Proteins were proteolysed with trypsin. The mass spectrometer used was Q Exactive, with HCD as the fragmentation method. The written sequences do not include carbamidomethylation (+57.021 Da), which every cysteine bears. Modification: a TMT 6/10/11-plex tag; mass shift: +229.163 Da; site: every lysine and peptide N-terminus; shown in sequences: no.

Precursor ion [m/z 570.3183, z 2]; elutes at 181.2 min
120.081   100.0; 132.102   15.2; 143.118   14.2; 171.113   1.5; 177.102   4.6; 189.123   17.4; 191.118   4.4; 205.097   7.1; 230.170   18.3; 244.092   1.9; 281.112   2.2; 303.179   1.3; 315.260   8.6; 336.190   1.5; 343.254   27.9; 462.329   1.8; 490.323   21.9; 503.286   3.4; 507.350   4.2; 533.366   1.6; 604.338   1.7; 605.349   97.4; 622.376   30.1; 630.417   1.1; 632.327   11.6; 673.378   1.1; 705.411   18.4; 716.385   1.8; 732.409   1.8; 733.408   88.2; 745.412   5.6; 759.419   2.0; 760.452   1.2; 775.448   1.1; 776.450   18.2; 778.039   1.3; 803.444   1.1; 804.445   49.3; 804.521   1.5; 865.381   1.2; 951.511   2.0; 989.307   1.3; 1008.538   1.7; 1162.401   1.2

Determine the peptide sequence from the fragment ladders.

With m/z 570.3183 and charge 2+, the precursor has a neutral mass of 1138.622 Da.

y ladder from the C-terminus, baseline water + proton = 19.018:
y1 132.102: +113.084 = L/I
y2 189.123: +57.021 = G
y3 336.190: +147.067 = F
Step from the final y ion to the whole peptide (MH+): 803.44 = a gap of unknown composition

The b series goes from the N-terminus, and its starting value is a proton (1.007):
b1 343.254: +342.247 = L/I with the terminal +229.16
b2 490.323: +147.069 = F
b3 605.349: +115.026 = D
b4 733.408: +128.059 = Q
b5 804.445: +71.037 = A
b6 951.511: +147.066 = F
b7 1008.538: +57.027 = G
Whole peptide (MH+, less water) minus the last b ion: 113.08 = L/I

The spectrum is assigned to LFDQAFGL, calculated mass 1138.623 Da. The steps do not tell L from I, so the letters chosen there are not shown by the ladders.

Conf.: very high, 99%
Fragment annotation: 132.102 y1 +L; 189.123 y2 +G; 336.190 y3 +F; 343.254 b1 +L; 490.323 b2 +F; 605.349 b3 +D; 733.408 b4 +Q; 804.445 b5 +A; 951.511 b6 +F; 1008.538 b7 +G; 171.113 y2-H2O; 716.385 b4-NH3; 315.260 a1; 462.329 a2; 705.411 a4; 776.450 a5; 177.102 internal FG-CO; 205.097 internal FG; 244.092 internal DQ; 120.081 Imm-F; 230.170 cleaved tag